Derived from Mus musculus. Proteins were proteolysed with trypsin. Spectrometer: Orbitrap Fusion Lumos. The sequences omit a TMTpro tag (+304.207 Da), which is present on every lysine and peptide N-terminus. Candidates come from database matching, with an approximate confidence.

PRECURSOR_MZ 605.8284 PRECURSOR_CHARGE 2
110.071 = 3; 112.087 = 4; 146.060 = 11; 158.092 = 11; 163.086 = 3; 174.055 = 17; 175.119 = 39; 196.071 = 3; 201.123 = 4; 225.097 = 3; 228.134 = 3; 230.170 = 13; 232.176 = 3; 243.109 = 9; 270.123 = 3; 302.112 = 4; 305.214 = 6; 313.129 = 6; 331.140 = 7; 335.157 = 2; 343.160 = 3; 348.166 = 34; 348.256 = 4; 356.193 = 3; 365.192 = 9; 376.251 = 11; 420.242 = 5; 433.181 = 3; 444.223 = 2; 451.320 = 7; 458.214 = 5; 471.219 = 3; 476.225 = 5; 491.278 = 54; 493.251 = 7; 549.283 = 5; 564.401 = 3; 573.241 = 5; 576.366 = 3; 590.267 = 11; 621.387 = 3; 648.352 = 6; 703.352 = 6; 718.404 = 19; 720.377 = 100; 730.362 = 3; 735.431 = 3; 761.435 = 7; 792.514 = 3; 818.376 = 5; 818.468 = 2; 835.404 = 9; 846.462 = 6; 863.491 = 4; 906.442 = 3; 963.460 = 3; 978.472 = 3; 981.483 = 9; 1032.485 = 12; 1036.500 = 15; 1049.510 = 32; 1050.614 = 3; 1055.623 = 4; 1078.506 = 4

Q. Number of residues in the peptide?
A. The peptide has 7 residues.

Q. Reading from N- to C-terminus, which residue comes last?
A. That is arginine (R).

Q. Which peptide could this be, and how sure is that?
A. {"ADINQW(kyn)R": "very likely, 90%"}

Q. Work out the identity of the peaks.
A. 175.119 [y1], 365.192 [y2], 493.251 [y3], 720.377 [y5], 835.404 [y6], 376.251 [b1], 491.278 [b2], 718.404 [b4], 846.462 [b5], 158.092 [y1-NH3], 348.166 [y2-NH3], 476.225 [y3-NH3], 590.267 [y4-NH3], 703.352 [y5-NH3], 818.376 [y6-NH3], 348.256 [a1], 576.366 [a3], 818.468 [a5], 228.134 [IN internal], 243.109 [NQ internal], 343.160 [DIN internal], 356.193 [INQ internal], 433.181 [NQW(kyn) internal], 471.219 [DINQ internal], 112.087 [imm R-NH3], 305.214 [cleaved tag]

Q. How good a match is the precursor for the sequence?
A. The expected m/z is 605.8286, making the error -0.4 ppm.